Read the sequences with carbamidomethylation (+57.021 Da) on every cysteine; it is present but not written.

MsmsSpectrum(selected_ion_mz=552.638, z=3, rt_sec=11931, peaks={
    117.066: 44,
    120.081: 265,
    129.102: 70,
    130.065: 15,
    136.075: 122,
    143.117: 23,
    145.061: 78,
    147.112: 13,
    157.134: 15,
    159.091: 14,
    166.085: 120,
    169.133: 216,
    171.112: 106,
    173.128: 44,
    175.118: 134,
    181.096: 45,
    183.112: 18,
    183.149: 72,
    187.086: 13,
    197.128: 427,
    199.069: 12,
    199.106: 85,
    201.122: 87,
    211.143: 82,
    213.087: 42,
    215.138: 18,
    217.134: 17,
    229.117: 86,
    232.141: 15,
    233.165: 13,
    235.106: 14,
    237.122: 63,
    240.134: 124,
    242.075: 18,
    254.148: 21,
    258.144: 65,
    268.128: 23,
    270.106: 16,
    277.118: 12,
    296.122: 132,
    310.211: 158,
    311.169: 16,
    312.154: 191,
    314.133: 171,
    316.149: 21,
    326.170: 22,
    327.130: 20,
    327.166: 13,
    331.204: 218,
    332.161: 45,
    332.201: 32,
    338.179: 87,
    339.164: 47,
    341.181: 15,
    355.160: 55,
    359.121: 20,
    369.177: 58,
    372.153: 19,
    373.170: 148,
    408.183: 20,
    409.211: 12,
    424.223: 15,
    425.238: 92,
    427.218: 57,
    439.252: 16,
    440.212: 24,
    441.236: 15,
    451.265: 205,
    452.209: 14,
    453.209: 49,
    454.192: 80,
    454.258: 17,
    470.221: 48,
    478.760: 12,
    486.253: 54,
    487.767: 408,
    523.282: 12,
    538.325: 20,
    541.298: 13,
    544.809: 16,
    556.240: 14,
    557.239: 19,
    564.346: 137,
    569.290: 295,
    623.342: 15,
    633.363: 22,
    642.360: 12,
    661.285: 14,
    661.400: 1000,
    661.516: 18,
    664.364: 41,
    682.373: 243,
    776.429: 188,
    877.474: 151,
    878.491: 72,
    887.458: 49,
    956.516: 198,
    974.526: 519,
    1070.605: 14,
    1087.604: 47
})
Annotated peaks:
ion	m/z
y1	175.118
y2	338.179
y3	451.265
y4	564.346
y5	661.400
y5++	331.204
y6	776.429
y7	877.474
y8	974.526
y8++	487.767
y9	1087.604
y11++	642.360
b2	145.061
b3	258.144
b4	373.170
b5	470.221
b6	569.290
b7	682.373
y8-H2O	956.516
y8-H2O++	478.760
y11-H2O++	633.363
b3-H2O	240.134
b4-H2O	355.160
b5-H2O	452.209
b7-H2O	664.364
a2	117.066
a6	541.298
int. PV-CO	169.133
int. PT-CO	171.112
int. SL-CO	173.128
int. PT-H2O	181.096
int. SL-H2O	183.112
int. IP-CO	183.149
int. PV	197.128
int. PT	199.106
int. SL	201.122
int. IP	211.143
int. DP	213.087
int. LD	229.117
int. PTD-H2O	296.122
int. PVI	310.211
int. DPV	312.154
int. PTD	314.133
int. SLD	316.149
int. LDP	326.170
int. LDPV	425.238
int. IPTD	427.218
int. DPLI	439.252
imm. Y	136.075
Best hit: GSLDPVIPTDPLIYR (confident, 99%)
Mods: none; Elemental formula: C76H122N18O23; Calculated mass: 1654.8930 Da; Backbone bonds with an ion: 13 of 14; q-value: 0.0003; Neutral mass: 1654.892 Da

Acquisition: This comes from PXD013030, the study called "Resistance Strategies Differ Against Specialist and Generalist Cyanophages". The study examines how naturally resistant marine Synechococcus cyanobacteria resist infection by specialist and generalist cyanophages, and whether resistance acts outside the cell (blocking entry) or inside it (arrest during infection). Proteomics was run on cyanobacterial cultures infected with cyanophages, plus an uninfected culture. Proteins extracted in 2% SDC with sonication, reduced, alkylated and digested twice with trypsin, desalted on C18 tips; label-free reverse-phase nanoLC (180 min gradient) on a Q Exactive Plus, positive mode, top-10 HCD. enzyme=trypsin. Acquired with HCD fragmentation.